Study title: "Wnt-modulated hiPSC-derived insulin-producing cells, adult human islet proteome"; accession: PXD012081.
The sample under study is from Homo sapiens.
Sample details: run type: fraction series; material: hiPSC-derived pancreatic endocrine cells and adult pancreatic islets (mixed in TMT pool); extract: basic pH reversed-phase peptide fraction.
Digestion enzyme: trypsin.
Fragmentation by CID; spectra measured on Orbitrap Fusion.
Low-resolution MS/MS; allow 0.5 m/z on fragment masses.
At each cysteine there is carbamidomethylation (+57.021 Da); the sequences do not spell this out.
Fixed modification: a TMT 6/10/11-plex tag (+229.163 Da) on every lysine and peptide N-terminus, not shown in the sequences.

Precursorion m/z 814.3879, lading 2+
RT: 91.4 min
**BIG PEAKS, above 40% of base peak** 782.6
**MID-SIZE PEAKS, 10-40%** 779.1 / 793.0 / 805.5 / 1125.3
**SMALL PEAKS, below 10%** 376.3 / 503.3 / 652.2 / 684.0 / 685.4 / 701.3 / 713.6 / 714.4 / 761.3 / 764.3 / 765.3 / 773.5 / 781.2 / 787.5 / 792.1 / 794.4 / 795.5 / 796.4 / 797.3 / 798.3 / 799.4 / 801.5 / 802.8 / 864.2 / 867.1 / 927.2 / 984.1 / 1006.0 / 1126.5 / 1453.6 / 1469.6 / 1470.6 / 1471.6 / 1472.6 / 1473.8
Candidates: {"GTDFNYGPWADR": "highly likely, 90%"}
Modifications: only the fixed ones; Elemental formula: C71[13C]4H103N18[15N]O22; Explained intensity: 20%; Bonds covered: 4 of 11; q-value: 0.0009; From protein: Bridge-like lipid transfer protein family member 1 (BLTP1, Q2LD37); Species: Homo sapiens; Order not shown by the fragments: G1-D3, F4-N5, G7-D11
Peaks accounted for: 503.3 b3+, 701.3 y6+, 764.3 b5+, 765.3 b5+ 13C, 805.5 p-H2O++, 864.2 y7+, 927.2 b6+, 1125.3 y9+, 1453.6 b11+